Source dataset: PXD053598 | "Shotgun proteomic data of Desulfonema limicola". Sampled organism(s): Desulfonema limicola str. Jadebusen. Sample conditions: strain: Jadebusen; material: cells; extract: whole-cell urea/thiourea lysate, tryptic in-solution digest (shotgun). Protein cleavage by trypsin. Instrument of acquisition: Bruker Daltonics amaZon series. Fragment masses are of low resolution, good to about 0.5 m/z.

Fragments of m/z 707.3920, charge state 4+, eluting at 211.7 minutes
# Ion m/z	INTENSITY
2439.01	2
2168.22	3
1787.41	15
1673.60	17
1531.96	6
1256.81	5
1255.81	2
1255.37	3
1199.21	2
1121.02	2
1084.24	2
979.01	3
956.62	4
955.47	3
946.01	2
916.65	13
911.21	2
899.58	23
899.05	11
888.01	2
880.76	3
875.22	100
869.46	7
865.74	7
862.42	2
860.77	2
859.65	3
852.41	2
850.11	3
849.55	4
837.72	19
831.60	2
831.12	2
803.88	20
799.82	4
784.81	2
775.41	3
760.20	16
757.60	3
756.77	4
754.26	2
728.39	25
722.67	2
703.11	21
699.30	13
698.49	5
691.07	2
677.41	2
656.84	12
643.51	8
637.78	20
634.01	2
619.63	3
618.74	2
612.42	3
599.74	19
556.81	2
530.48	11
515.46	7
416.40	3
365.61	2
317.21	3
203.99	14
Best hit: LKDVLRPLGENEFWVIGESLNVIGK selected as M+1
Conf.: 95%
Modified residues: none; Formula: C130H209N33O37; Monoisotopic mass: 2824.5487 Da; Cleavages seen: 11 of 24; Precursor neutral mass: 2825.539 Da (M+1 peak); Residues whose order the peaks leave open: L1-N11, E12-F13, E18-S19, G24-K25
Fragment assignments: 203.99 y2; 317.21 y3; 416.40 y4; 515.46 y10++; 530.48 y5; 599.74 b15+++; 618.74 b11++; 637.78 b16+++; 643.51 y6; 656.84 b17+++; 703.11 precursor-H2O++++; 728.39 b19+++; 756.77 b13++; 760.20 b20-H2O+++; 849.55 b14++; 859.65 y8; 860.77 y8 isotope; 875.22 b23+++; 899.05 b15++; 916.65 y9; 955.47 b16++; 1255.37 b22++